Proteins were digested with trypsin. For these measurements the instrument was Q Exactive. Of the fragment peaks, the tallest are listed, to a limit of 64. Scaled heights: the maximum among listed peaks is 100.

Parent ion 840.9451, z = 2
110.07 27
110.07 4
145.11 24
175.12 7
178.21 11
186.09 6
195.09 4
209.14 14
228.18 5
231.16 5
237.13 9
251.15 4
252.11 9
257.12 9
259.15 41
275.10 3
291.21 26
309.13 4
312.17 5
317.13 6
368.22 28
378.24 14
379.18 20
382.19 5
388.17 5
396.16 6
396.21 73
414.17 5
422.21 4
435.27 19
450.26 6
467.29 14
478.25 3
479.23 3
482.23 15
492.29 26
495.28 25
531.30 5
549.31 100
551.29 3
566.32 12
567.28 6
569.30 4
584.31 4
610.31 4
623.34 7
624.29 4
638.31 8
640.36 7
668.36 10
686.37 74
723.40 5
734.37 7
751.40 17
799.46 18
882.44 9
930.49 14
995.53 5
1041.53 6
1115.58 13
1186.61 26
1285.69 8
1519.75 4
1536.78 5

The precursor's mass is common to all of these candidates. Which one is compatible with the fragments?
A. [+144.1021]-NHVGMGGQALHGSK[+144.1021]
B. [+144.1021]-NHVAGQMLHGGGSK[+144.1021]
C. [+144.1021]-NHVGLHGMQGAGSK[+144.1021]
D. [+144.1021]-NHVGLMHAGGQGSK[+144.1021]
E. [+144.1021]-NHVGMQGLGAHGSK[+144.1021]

Pick B, [+144.1021]-NHVAGQMLHGGGSK[+144.1021]. Number of matched b and y ions: 8 for A, 19 for B, 8 for C, 8 for D and 8 for E.

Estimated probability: 99%
Peak assignments: imm(H) at 110.07, cleaved tag at 145.11, int. GQ at 186.09, int. HG at 195.09, int. HV-CO at 209.14, a1 at 231.16, int. HV at 237.13, int. LH at 251.15, int. HGG at 252.11, int. AGQ at 257.12, b1 at 259.15, y1 at 291.21, int. HGGG at 309.13, int. GQM at 317.13, a2 at 368.22, y2 at 378.24, b2-NH3 at 379.18, int. MLH at 382.19, int. AGQM at 388.17, b2 at 396.21, y3 at 435.27, a3 at 467.29, b3-NH3 at 478.25, y4 at 492.29, b3 at 495.28, y5-H2O at 531.30, y5 at 549.31, b4 at 566.32, b5 at 623.34, y6-H2O at 668.36, y6 at 686.37, a6 at 723.40, b6-NH3 at 734.37, b6 at 751.40, y7 at 799.46, b7 at 882.44, y8 at 930.49, b8 at 995.53, y9-NH3 at 1041.53, y10 at 1115.58, y11 at 1186.61, y12 at 1285.69